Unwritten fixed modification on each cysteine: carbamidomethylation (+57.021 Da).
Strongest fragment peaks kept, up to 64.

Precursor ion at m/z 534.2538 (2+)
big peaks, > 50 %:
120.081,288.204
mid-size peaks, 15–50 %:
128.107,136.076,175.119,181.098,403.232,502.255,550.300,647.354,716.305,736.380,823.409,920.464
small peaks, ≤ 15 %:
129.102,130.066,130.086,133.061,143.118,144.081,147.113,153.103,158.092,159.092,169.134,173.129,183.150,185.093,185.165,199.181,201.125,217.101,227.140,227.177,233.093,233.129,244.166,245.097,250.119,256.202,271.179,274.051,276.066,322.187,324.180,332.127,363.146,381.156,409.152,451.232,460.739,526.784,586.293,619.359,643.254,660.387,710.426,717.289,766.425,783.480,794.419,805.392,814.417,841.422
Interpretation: M[Oxidation]PSWFDLR
Est. probability: 99%
Other possibilities: none found
Modified residues: oxidation on M1; Calculated mass: 1066.4906 Da; Mass error: +2.3 ppm; Intensity explained: 56%; Backbone bonds with an ion: 7 of 7; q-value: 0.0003; Protein's organism: Bombyx mori; Neutral mass: 1066.493 Da; Order not shown by the fragments: none
Marked peaks:
175.12,y1
288.20,y2
403.23,y3
550.30,y4
736.38,y5
823.41,y6
920.46,y7
460.74,y7(2+)
245.10,b2
332.13,b3
158.09,y1-NH3
271.18,y2-NH3
805.39,y6-H2O
181.10,b2-CH4SO
716.31,b6-CH4SO
217.10,a2
502.26,parent-CH4SO(2+)
185.09,internal PS
120.08,Imm-F
159.09,Imm-W

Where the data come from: Taxon: Bombyx mori. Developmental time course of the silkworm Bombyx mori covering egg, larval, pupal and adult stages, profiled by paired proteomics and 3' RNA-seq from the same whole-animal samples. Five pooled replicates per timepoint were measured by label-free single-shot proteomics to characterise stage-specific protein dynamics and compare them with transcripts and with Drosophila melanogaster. Sample details: material: whole animal; time: pupa, day 3 post-pupation; stage: pupa. Protease for the digest: trypsin. Acquired on Orbitrap Exploris 480 with HCD.